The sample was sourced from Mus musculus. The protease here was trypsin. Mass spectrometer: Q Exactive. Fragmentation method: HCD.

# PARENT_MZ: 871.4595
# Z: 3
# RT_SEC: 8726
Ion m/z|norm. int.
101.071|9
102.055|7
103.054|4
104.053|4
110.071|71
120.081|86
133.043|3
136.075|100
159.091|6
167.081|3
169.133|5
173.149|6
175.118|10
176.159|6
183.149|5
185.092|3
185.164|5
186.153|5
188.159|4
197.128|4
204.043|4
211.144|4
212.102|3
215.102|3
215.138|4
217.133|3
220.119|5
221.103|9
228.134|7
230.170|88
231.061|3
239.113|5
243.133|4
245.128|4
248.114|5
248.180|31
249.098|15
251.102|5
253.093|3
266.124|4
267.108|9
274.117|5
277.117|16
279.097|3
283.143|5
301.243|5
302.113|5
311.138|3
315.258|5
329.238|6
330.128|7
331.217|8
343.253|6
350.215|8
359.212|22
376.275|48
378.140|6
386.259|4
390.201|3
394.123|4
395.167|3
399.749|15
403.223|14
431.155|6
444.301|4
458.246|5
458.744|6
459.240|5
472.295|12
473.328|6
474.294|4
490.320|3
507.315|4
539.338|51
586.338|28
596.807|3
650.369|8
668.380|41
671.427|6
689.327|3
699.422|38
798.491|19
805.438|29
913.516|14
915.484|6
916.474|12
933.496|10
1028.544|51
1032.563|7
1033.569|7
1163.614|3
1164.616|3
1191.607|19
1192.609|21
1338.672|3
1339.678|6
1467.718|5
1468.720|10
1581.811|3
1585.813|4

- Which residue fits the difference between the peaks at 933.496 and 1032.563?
  Subtraction gives 99.067, which matches the residue mass of valine (V) (99.068).

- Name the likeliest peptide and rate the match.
  [+229.1629]-EINLVDDYFELVQHEYK[+229.1629]
Certainty: 0.99
Other candidates: none

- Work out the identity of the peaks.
  101.071 = imm(Q) | 102.055 = imm(E) | 110.071 = imm(H) | 120.081 = imm(F) | 136.075 = imm(Y) | 215.102 = int. VD | 215.138 = int. EL-CO | 228.134 = int. IN | 230.170 = cleaved tag | 231.061 = int. DD | 239.113 = int. HE-CO | 243.133 = int. EL | 249.098 = int. HE-H2O | 251.102 = int. DY-CO | 266.124 = int. QH | 267.108 = int. HE | 277.117 = int. FE | 279.097 = int. DY | 283.143 = int. YF-CO | 311.138 = int. YF | 330.128 = int. VDD | 331.217 = a1 | 359.212 = b1 | 376.275 = y1 | 390.201 = int. FEL | 394.123 = int. DDY | 395.167 = int. QHE | 403.223 = y4++ | 444.301 = a2 | 458.246 = y5-H2O++ | 458.744 = y5-H2O++ M+1 | 472.295 = b2 | 539.338 = y2 | 586.338 = b3 | 650.369 = y3-H2O | 668.380 = y3 | 671.427 = a4 | 699.422 = b4 | 798.491 = b5 | 805.438 = y4 | 913.516 = b6 | 915.484 = y5-H2O | 916.474 = y5-NH3 | 933.496 = y5 | 1028.544 = b7 | 1032.563 = y6 | 1033.569 = y6 M+1 | 1163.614 = a8 | 1164.616 = a8 M+1 | 1191.607 = b8 | 1192.609 = b8 M+1 | 1338.672 = b9 | 1467.718 = b10

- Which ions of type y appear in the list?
  y1, y2, y3, y4, y5 and y6.